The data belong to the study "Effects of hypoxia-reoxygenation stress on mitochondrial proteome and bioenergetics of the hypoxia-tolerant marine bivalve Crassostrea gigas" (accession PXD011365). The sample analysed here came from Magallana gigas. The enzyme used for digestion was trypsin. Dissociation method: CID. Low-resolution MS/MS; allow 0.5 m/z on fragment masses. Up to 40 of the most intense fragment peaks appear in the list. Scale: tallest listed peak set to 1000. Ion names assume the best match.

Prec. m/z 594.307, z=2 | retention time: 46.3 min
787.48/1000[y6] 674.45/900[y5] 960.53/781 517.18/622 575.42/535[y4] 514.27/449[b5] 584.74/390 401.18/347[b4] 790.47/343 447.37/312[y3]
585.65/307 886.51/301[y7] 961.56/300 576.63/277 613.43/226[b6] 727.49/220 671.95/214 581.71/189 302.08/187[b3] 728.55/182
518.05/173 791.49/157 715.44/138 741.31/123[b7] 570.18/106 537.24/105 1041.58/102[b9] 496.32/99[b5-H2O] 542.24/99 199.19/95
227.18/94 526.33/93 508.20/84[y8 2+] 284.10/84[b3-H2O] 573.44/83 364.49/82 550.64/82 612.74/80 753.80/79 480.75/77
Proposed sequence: DGEVIVQNWK, probability 99%
PTMs: none | Chemical formula: C53H82N14O17 | Bonds covered: 7 of 9 | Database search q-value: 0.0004 | Observed mass: 1186.599 Da